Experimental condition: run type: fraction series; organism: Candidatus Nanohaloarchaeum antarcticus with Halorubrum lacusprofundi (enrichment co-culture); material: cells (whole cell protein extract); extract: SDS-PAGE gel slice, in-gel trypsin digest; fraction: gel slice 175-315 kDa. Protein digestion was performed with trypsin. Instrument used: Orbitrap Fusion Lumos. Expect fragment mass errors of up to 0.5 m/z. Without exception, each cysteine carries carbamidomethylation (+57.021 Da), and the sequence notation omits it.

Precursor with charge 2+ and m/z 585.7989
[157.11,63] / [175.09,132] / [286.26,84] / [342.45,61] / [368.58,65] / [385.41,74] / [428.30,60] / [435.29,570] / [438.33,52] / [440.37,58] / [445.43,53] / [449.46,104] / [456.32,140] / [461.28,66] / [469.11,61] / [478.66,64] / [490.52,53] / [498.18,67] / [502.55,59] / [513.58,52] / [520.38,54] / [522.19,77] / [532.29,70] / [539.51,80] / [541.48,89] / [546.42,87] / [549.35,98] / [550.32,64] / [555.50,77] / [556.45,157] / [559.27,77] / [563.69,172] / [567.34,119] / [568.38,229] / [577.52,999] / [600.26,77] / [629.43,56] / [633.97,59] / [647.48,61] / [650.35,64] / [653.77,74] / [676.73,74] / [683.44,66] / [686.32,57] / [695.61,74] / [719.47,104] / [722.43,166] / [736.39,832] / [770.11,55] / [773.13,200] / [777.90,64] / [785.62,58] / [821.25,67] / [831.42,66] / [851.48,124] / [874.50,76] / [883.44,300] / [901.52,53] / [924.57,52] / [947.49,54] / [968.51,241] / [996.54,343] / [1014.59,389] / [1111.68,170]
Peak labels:
| m/z | ion |
|---|---|
| 175.09 | y1 +R |
| 435.29 | y3 +FL |
| 722.43 | y6 +ATD |
| 851.48 | y7 +E |
| 1014.59 | y8 +Y |
| 449.46 | b3 +RYE |
| 520.38 | b4 +A |
| 736.39 | b6 +TD |
| 883.44 | b7 +F |
| 996.54 | b8 +L |
| 157.11 | y1-H2O |
| 532.29 | y4-H2O |
| 968.51 | a8 |
First choice: RYEATDFLR, 99%
Modified residues: none; Chemical formula: C52H79N15O16; Theoretical neutral mass: 1169.5829 Da; Precursor error: +0.3 ppm; Intensity explained: 40%; Backbone bonds with an ion: 7 of 8; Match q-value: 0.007; Observed mass: 1169.583 Da